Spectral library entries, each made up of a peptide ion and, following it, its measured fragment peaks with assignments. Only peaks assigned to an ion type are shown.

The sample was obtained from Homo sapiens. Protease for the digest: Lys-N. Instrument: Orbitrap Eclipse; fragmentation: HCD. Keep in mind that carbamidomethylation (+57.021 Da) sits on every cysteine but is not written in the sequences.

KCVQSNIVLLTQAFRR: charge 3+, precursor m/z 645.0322
```text
- 120.080 [8] (imm(F))
- 133.043 [6] (imm(C(cam)))
- 175.119 [10] (y1)
- 232.111 [8] (CV-CO internal)
- 260.106 [3] (CV internal)
- 271.122 [4] (b2-H2O)
- 272.105 [8] (b2-NH3)
- 289.132 [10] (b2)
- 552.335 [4] (y9²⁺)
- 639.354 [20] (precursor-NH3³⁺)
- 660.356 [3] (y5-NH3)
- 665.899 [7] (y11²⁺)
- 709.416 [30] (y12²⁺)
- 761.398 [9] (y6-NH3)
- 764.441 [4] (y13-H2O²⁺)
- 764.936 [11] (y13-NH3²⁺)
- 773.445 [54] (y13²⁺)
- 778.417 [9] (y6)
- 814.467 [3] (y14-NH3²⁺)
- 822.978 [78] (y14²⁺)
- 830.413 [5] (b7)
- 874.486 [6] (y7-NH3)
- 891.508 [3] (y7)
- 894.490 [6] (y15-NH3²⁺)
- 902.996 [100] (y15²⁺)
- 929.496 [5] (b8)
- 987.576 [8] (y8-NH3)
- 1004.605 [3] (y8)
- 1086.630 [5] (y9-NH3)
```
Estimated probability: 99%